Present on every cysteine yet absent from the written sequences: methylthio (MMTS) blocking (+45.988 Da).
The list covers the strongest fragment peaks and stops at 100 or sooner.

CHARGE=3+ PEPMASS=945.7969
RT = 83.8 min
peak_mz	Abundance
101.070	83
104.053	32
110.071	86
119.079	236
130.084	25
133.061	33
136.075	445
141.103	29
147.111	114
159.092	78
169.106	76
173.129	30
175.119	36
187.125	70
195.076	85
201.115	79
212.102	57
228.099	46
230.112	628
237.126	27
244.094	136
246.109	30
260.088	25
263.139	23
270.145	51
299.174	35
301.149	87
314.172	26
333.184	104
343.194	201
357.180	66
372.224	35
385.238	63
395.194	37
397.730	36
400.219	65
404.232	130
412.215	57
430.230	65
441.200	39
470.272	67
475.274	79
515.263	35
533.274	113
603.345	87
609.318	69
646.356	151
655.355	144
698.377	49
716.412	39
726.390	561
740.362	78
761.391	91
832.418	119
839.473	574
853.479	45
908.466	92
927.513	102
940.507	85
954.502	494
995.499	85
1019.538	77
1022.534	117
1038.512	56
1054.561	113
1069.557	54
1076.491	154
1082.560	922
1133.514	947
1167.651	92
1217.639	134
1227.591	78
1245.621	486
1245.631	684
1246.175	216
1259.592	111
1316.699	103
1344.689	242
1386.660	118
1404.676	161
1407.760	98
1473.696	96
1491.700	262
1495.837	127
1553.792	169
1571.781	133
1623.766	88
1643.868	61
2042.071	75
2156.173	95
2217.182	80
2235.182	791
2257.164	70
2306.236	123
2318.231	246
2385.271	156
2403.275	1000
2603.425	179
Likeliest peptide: RAEIANAIDQYVSGTIGEDADLEAWK - 99%
Formula: C123H191N33O44
Calculated monoisotopic mass: 2834.3723 Da
Error: -1.2 ppm
Backbone bonds with an ion: 17 of 25
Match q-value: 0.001
Residues the ladder does not order: R1-I4, A5-N6, G14-I16, E18-D19, A24-W25
Peak labels: Q immonium (101.070); y1-17 (130.084); Y immonium (136.075); y1 (147.111); W immonium (159.092); internal SGT-18 (228.099); internal DQ (244.094); internal SGT (246.109); internal YV (263.139); internal IAN (299.174); internal AEI (314.172); internal IDQ (357.180); y3 (404.232); b4 (470.272); y4-18 (515.263); y4 (533.274); y5 (646.356); b6 (655.355); b7 (726.390); y6 (761.391); y7 (832.418); b8 (839.473); b9 (954.502); a10 (1054.561); y9 (1076.491); b10 (1082.560); y10 (1133.514); b11 (1245.621); a12 (1316.699); b12 (1344.689); y13-18 (1386.660); y13 (1404.676); y14-18 (1473.696); y14 (1491.700); b15-18 (1571.781)

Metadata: The analysed material came from Acipenser baerii. Protease: trypsin. MS instrument: Orbitrap Exploris 480.